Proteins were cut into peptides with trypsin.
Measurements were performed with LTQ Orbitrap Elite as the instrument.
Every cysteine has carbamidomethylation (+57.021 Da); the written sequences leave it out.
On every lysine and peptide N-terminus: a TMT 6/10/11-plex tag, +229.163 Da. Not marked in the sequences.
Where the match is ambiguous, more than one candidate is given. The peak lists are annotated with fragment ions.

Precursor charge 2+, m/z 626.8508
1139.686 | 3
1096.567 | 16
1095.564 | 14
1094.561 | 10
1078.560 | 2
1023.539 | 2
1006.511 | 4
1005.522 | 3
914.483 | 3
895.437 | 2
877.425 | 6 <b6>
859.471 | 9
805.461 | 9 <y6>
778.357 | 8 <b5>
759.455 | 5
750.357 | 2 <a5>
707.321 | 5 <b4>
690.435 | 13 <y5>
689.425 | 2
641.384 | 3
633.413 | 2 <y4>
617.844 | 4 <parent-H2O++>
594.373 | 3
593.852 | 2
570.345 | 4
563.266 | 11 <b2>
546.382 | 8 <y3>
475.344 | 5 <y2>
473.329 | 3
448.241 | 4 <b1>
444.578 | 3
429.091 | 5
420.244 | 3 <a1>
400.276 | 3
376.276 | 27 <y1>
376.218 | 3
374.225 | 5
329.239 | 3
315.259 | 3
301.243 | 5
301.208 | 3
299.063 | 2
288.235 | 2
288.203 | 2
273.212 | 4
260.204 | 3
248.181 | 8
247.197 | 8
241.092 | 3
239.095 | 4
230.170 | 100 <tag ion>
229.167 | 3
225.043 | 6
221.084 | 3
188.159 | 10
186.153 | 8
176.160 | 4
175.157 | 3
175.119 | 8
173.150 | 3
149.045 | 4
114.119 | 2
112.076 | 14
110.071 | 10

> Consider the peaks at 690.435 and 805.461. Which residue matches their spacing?
The spacing of 115.026 matches aspartate (D), whose residue mass is 115.027.

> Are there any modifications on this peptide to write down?
Yes, specifically dioxidation on W1.

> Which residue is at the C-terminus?
It is lysine (K).

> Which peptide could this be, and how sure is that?
W(diox)DGSAVK
Conf.: 0.90

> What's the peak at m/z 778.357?
That peak, m/z 778.357, is b5: the first 5 residues (WDGSA), charge 1+.

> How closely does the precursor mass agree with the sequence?
With a calculated m/z of 626.8505, the error comes to +0.4 ppm.